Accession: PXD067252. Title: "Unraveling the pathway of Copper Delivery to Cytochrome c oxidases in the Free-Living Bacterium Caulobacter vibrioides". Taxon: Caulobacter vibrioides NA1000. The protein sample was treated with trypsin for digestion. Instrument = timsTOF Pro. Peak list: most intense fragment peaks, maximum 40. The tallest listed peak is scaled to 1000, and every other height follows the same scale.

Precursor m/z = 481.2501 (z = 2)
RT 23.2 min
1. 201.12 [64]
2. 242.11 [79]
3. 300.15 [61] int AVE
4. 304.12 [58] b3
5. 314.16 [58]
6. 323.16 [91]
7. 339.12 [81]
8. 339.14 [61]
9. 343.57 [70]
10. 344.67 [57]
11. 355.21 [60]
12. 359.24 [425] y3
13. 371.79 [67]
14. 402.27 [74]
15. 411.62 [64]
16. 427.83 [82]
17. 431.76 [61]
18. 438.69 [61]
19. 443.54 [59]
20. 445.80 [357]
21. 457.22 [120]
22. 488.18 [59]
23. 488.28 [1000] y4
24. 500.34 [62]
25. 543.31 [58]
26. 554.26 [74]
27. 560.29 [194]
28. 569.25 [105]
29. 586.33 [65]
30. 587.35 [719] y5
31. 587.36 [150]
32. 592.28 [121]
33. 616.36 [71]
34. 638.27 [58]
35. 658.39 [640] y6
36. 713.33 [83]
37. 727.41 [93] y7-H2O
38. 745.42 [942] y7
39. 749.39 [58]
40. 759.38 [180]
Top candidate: DTSAVELAR
Reliability: 99%
Explained intensity: 58% | Bond coverage: 5 of 8 | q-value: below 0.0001 | Source protein: DUF5076 domain-containing protein (CCNA_03825, A0A0H3CDA6) | Location: 29-37 | Organism: Caulobacter vibrioides | Measured neutral mass: 960.486 Da